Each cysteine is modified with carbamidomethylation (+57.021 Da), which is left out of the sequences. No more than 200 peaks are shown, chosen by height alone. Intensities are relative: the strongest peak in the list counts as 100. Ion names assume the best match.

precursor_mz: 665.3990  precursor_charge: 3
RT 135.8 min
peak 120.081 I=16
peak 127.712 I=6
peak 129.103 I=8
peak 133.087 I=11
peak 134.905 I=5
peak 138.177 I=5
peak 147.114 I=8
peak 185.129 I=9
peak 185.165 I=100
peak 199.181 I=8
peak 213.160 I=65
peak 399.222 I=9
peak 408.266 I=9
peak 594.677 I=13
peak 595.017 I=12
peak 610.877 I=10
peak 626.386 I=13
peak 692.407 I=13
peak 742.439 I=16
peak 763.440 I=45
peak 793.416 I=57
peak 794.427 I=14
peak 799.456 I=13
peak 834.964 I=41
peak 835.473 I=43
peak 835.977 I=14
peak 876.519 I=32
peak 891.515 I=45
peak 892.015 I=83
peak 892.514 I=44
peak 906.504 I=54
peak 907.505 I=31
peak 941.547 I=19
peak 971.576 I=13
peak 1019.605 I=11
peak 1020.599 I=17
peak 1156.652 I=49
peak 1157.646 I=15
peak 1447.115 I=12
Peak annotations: imm. F (120.08); y1-18 (129.10); y1 (147.11); int LA (185.13); a2 (185.17); b2 (213.16); int VLAD (399.22); y16^3 (594.68); y16^3 M+1 (595.02); y12^2 (692.41); y7 (793.42); y7 M+1 (794.43); y14^2 (799.46); y15^2 (834.96); y15^2 M+1 (835.47); y15^2 M+2 (835.98); y16^2 (891.52); y16^2 M+1 (892.02); y16^2 M+2 (892.51); y8 (906.50); y8 M+1 (907.51); y9 (1019.61); y10 (1156.65); y10 M+1 (1157.65)
Interpretation: IVLADVKVHILGSFQNIK - 0.99
Modified residues: none
Elemental formula: C93H156N24O24
Theoretical neutral mass: 1993.1724 Da
Mass error: +1.4 ppm
Bond coverage: 9 of 17
Taxon: Homo sapiens
Neutral mass: 1993.175 Da
Order not fixed by the main ion series: I1-V2, D5-V6, K7-V8, G12-I17

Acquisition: organism=Homo sapiens. Enzymatic digestion was performed using trypsin. Precursors were fragmented using HCD.